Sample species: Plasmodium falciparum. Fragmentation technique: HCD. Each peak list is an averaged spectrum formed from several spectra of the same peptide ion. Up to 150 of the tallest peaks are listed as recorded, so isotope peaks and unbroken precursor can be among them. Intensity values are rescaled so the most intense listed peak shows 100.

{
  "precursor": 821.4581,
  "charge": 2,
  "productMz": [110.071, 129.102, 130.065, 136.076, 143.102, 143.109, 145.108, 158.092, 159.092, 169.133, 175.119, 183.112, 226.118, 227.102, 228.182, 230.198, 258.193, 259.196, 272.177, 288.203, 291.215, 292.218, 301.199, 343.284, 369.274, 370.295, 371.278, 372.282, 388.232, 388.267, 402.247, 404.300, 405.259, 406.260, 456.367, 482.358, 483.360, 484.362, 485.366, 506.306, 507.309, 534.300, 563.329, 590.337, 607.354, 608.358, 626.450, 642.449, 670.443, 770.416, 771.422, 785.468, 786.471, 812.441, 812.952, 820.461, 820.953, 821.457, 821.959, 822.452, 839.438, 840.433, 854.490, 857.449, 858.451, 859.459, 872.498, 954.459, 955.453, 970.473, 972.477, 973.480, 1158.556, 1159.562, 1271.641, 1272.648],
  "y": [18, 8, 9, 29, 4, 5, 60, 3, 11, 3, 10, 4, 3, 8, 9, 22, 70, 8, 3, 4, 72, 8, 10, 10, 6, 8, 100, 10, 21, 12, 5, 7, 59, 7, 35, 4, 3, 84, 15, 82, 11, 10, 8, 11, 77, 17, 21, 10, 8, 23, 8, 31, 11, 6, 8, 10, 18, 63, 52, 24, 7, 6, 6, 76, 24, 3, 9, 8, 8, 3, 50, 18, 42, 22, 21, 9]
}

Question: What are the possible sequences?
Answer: [+144.1021]-LIIWDSYTTNK[+144.1021] (very high, 99%)

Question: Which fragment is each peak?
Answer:
* 136.076 = imm(Y)
* 145.108 = cleaved tag
* 159.092 = imm(W)
* 230.198 = a1
* 258.193 = b1
* 259.196 = b1 iso1
* 291.215 = y1
* 292.218 = y1 iso1
* 343.284 = a2
* 371.278 = b2
* 372.282 = b2 iso1
* 388.232 = y2-NH3
* 405.259 = y2
* 406.260 = y2 iso1
* 456.367 = a3
* 484.362 = b3
* 485.366 = b3 iso1
* 506.306 = y3
* 507.309 = y3 iso1
* 607.354 = y4
* 608.358 = y4 iso1
* 642.449 = a4
* 670.443 = b4
* 770.416 = y5
* 771.422 = y5 iso1
* 785.468 = b5
* 786.471 = b5 iso1
* 812.952 = precursor-NH3++
* 821.457 = precursor++
* 821.959 = precursor++ iso1
* 822.452 = precursor++ iso2
* 839.438 = y6-H2O
* 840.433 = y6-H2O iso1
* 854.490 = b6-H2O
* 857.449 = y6
* 858.451 = y6 iso1
* 859.459 = y6 iso2
* 872.498 = b6
* 954.459 = y7-H2O
* 955.453 = y7-H2O iso1
* 972.477 = y7
* 973.480 = y7 iso1
* 1158.556 = y8
* 1159.562 = y8 iso1
* 1271.641 = y9
* 1272.648 = y9 iso1